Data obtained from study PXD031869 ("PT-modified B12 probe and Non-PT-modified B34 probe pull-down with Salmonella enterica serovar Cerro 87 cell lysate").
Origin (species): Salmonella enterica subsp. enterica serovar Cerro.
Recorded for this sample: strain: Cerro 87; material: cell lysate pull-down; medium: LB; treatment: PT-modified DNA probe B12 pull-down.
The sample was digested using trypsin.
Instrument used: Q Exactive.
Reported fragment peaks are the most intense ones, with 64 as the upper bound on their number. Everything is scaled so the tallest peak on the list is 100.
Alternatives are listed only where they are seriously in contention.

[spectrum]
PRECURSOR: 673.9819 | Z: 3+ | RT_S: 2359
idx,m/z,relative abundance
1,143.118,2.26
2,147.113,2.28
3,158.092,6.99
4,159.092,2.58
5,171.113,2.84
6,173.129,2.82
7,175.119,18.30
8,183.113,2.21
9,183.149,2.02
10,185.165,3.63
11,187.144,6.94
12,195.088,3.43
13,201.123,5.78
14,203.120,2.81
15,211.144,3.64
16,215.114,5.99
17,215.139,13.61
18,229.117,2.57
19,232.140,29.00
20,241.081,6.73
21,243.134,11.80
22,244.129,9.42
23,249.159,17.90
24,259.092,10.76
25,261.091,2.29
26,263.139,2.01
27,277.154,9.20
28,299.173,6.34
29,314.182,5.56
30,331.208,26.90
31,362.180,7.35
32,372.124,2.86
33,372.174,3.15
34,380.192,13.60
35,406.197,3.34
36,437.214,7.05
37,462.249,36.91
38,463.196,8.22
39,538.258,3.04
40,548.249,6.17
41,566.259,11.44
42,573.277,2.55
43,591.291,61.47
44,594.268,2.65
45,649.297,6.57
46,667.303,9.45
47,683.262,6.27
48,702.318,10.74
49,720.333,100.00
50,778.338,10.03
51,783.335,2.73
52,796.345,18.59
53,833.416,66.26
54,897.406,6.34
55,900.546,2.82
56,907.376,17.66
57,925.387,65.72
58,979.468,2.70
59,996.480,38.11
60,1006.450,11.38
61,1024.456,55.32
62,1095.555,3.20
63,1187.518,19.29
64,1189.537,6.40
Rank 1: ELHGETEEVYLEEMVGR (prob. 50%); alternatively ELHGETEEVYIEEMVGR (prob. 50%)
Leucine and isoleucine cannot be told apart here.
Fragment annotation under the best match:
175.119 y1 +R
232.140 y2 +G
331.208 y3 +V
462.249 y4 +M
591.291 y5 +E
720.333 y6 +E
833.416 y7 +L
996.480 y8 +Y
1095.555 y9 +V
243.134 b2 +EL
380.192 b3 +H
437.214 b4 +G
566.259 b5 +E
667.303 b6 +T
796.345 b7 +E
925.387 b8 +E
463.196 b8++
1024.456 b9 +V
1187.518 b10 +Y
594.268 b10++
158.092 y1-NH3
215.114 y2-NH3
314.182 y3-NH3
573.277 y5-H2O
702.318 y6-H2O
362.180 b3-H2O
548.249 b5-H2O
649.297 b6-H2O
778.338 b7-H2O
907.376 b8-H2O
1006.450 b9-H2O
215.139 a2
538.258 a5
195.088 HG internal
201.123 EV-CO internal
229.117 EV internal
241.081 EE-H2O internal
249.159 YL-CO internal
259.092 EE internal
261.091 EM internal
263.139 VY internal
277.154 YL internal
372.174 LEE internal
406.197 YLE internal